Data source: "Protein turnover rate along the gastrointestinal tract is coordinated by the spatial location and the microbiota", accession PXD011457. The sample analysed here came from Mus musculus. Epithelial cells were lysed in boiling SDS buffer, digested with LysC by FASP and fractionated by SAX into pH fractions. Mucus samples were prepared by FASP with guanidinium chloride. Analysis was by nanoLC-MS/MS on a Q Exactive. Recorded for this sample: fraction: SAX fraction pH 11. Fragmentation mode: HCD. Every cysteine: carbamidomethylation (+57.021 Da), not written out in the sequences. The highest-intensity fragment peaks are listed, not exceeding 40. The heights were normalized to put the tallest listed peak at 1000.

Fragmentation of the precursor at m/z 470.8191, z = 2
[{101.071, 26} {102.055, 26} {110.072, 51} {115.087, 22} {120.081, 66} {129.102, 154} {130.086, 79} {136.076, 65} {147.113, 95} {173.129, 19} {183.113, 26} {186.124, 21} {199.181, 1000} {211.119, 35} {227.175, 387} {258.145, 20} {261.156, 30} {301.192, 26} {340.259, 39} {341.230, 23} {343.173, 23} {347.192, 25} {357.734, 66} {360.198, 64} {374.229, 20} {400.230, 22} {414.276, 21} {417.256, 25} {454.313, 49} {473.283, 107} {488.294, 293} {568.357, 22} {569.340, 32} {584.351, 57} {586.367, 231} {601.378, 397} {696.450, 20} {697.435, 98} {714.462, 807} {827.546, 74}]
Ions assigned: [(129.102, "y1-H2O"), (130.086, "y1-NH3"), (147.113, "y1"), (199.181, "a2"), (227.175, "b2"), (261.156, "y2"), (301.192, "y5 2+"), (340.259, "b3"), (341.230, "internal IAR"), (357.734, "y6 2+"), (400.230, "y3-NH3"), (414.276, "y7 2+"), (417.256, "y3"), (454.313, "internal LIAR"), (488.294, "y4"), (584.351, "y5-NH3"), (601.378, "y5"), (697.435, "y6-NH3"), (714.462, "y6"), (827.546, "y7")]
Interpretation: LILIARNK
Match probability: 0.99
Precursor mass error: +0.8 ppm; Matched intensity: 80%; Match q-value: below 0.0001; From protein: 4-aminobutyrate aminotransferase, mitochondrial (Abat, P61922); Protein positions: 453-460; Protein's organism: Mus musculus; Stretches of unproven order: none